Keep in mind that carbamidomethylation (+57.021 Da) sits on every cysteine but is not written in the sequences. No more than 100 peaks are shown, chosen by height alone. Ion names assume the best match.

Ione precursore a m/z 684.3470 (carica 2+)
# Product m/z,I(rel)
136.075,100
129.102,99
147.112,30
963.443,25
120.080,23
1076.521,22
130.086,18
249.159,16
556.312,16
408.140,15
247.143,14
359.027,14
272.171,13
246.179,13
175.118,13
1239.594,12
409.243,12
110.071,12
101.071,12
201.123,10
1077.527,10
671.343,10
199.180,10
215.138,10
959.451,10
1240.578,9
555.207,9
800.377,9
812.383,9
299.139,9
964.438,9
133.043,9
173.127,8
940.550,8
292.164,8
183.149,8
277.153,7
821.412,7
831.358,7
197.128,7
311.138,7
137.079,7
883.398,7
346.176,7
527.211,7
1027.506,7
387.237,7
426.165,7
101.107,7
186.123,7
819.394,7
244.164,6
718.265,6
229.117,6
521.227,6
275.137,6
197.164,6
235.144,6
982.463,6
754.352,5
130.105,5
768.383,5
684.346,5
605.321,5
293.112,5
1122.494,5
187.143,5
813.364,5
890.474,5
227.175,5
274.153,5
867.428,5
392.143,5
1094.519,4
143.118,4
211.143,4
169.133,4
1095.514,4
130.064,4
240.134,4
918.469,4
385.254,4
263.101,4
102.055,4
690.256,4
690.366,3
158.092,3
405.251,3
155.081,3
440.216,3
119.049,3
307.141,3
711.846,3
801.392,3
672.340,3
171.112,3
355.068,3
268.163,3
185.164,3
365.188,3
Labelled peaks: y_1 at 147.112 | y_2 at 246.179 | y_3 at 409.243 | y_4 at 556.312 | y_5 at 671.343 | y_6 at 800.377 | y_7 at 963.443 | y_8 at 1076.521 | y_9 at 1239.594 | b_2 at 292.164 | b_3 at 405.251 | b_6 at 812.383 | b_7 at 959.451 | b_8 at 1122.494 | y_1-H2O at 129.102 | y_1-NH3 at 130.086 | b_2-H2O at 274.153 | b_2-NH3 at 275.137 | b_3-H2O at 387.237 | a_1 at 101.107 | a_8 at 1094.519 | prec²⁺ at 684.346 | int. EDF at 392.143 | int. YED at 408.140 | int. DFY at 426.165 | int. YIY at 440.216 | int. IYED at 521.227 | int. YEDF at 555.207 | imm(E) at 102.055 | imm(F) at 120.080 | imm(Y) at 136.075 | y_1-H2O isotope at 130.105 | imm(Y) isotope at 137.079 | y_7 isotope at 964.438 | y_8 isotope at 1077.527 | a_8 isotope at 1095.514
Peptide: KYIYEDFYVK (prob. 99%)
Chemical formula: C68H94N12O18
Calculated mass: 1366.6809 Da
Error: -1.1 ppm
From protein: GPR158/179 extracellular domain-containing protein (MEDL_55765, A0A8S3UBG0)
Location: 631-640
Observed mass: 1366.679 Da

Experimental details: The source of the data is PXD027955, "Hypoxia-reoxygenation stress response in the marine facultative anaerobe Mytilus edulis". Species sampled: Mytilus edulis. Conditions of this sample: material: digestive gland mitochondria; extract: phosphoprotein enrichment; treatment: normoxic control. The protease here was trypsin. The mass spectrometer used for acquisition was Q Exactive.